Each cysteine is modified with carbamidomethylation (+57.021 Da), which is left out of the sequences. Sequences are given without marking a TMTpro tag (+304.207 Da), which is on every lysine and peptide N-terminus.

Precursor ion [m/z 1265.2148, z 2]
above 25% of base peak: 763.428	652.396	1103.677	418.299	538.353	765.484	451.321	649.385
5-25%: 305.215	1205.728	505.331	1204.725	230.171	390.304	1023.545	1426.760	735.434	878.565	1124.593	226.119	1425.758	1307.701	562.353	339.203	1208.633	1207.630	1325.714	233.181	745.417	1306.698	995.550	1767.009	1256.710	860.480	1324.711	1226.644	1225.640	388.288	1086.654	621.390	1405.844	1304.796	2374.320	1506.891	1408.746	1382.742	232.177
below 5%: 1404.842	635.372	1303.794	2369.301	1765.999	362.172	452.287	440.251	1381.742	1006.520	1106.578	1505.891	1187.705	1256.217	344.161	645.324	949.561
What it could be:
  LSGSNPYTTVTPQIINSK picked at isotope +1: 90%
Monoisotopic mass: 2527.4143 Da
Explained intensity: 91%
Backbone bonds with an ion: 16 of 17
Taxon: Homo sapiens
Observed mass: 2528.415 Da (M+1 peak)
Order taken from the database: P12-Q13
Fragment ions:
| m/z | ion |
|---|---|
| 226.119 | internal PQ |
| 305.215 | intact tag |
| 339.203 | internal PQI |
| 344.161 | internal PYT-H2O |
| 362.172 | internal PYT |
| 390.304 | a1 |
| 418.299 | b1 |
| 440.251 | internal TPQI |
| 451.321 | y1 |
| 452.287 | internal PQII |
| 505.331 | b2 |
| 538.353 | y2 |
| 562.353 | b3 |
| 621.390 | a4 |
| 635.372 | y3-NH3 |
| 649.385 | b4 |
| 652.396 | y3 |
| 735.434 | a5 |
| 745.417 | b5-H2O |
| 763.428 | b5 |
| 765.484 | y4 |
| 860.480 | b6 |
| 878.565 | y5 |
| 995.550 | a7 |
| 1006.520 | b7-NH3 |
| 1023.545 | b7 |
| 1086.654 | y7-NH3 |
| 1103.677 | y7 |
| 1106.578 | b8-H2O |
| 1124.593 | b8 |
| 1187.705 | y8-NH3 |
| 1204.725 | y8 |
| 1205.728 | y8 isotope |
| 1207.630 | b9-H2O |
| 1208.633 | b9-H2O isotope |
| 1225.640 | b9 |
| 1226.644 | b9 isotope |
| 1303.794 | y9 |
| 1304.796 | y9 isotope |
| 1306.698 | b10-H2O |
| 1307.701 | b10-H2O isotope |
| 1324.711 | b10 |
| 1325.714 | b10 isotope |
| 1404.842 | y10 |
| 1405.844 | y10 isotope |
| 1425.758 | b11 |
| 1426.760 | b11 isotope |
| 1505.891 | y11 |
| 1506.891 | y11 isotope |
| 1765.999 | y13 |
| 1767.009 | y13 isotope |

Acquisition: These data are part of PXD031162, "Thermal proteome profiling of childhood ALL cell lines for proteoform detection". The sample was obtained from Homo sapiens. Sample conditions: material: cells; health: childhood B cell precursor acute lymphoblastic leukemia; extract: soluble protein after heat treatment; fraction: 56. Enzymatic digestion was performed using trypsin. The fragmentation method was HCD, and the measurements were made on Q Exactive HF.